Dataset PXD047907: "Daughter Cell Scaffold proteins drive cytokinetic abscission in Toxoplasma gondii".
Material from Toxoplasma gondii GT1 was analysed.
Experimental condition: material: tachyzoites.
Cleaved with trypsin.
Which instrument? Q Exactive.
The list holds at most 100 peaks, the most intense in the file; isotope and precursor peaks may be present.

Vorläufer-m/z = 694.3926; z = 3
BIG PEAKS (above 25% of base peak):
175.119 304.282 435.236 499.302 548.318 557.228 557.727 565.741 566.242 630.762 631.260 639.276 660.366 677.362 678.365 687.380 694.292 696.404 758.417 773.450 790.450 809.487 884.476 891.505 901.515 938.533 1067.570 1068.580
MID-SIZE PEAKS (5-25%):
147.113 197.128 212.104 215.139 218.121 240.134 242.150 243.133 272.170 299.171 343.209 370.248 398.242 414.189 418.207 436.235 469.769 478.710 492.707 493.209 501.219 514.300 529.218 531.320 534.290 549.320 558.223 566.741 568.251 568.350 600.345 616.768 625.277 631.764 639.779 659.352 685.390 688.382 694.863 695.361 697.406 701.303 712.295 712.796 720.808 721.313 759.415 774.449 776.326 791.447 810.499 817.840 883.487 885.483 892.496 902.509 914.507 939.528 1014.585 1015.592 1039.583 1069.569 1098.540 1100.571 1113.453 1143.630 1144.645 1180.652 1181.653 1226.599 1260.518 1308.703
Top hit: RPLTVELEELQLEQQKK
Conf.: 99%
PTMs: none
Chemical formula: C91H157N25O30
Monoisotopic mass: 2080.1528 Da
Source protein: Transcription elongation factor SPT6 (TGGT1_308890, S7W102)
Protein positions: 2629-2645
Neutral mass: 2080.156 Da
Stretches of unproven order: R1-P2, L3-E6, Q14-K16
Explained peaks: 147.11 (y1+); 531.32 (y4+); 660.37 (y5+); 773.45 (y6+); 901.52 (y7+); 1014.59 (y8+); 1143.63 (y9+); 914.51 (y15++); 696.40 (b6+); 809.49 (b7+); 938.53 (b8+); 469.77 (b8++); 1067.57 (b9+); 534.29 (b9++); 1180.65 (b10+); 1308.70 (b11+); 514.30 (y4-NH3+); 883.49 (y7-H2O+); 884.48 (y7-NH3+); 175.12 (b3-H2O++); 1039.58 (a9+); 501.22 (int(ELEE)); 697.41 (b6+ 13C); 774.45 (y6+ 13C); 885.48 (y7-NH3+ 13C); 1015.59 (y8+ 13C); 1068.58 (b9+ 13C); 1181.65 (b10+ 13C)